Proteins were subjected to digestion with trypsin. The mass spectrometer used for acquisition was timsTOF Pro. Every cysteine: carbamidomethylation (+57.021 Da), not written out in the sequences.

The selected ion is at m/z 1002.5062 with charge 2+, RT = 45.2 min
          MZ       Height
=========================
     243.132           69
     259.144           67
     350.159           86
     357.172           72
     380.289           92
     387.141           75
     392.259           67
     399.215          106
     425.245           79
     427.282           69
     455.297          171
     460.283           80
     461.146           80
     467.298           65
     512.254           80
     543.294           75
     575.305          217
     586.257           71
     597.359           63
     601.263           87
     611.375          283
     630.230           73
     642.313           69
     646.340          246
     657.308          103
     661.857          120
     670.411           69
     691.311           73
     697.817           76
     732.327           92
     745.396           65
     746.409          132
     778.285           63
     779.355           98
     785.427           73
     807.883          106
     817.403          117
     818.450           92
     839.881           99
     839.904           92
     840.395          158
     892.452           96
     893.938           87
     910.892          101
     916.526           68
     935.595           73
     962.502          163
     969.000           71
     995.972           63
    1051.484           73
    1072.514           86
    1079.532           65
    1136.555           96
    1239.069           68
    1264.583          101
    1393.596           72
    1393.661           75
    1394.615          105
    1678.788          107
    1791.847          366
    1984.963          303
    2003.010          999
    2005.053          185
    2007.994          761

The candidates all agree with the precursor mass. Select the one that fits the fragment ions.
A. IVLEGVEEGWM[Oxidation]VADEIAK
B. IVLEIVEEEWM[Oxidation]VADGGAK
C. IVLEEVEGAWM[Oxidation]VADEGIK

IVLEGVEEGWM[Oxidation]VADEIAK (A).

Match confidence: near certain
Annotation:
ion	m/z
y16	1791.847
b6	611.375
y6	646.340
y5	575.305
y15	1678.788
y15-CH4SO++	807.883
y11	1264.583
y15++	839.881
y8	892.452
y4	460.283
y7	745.396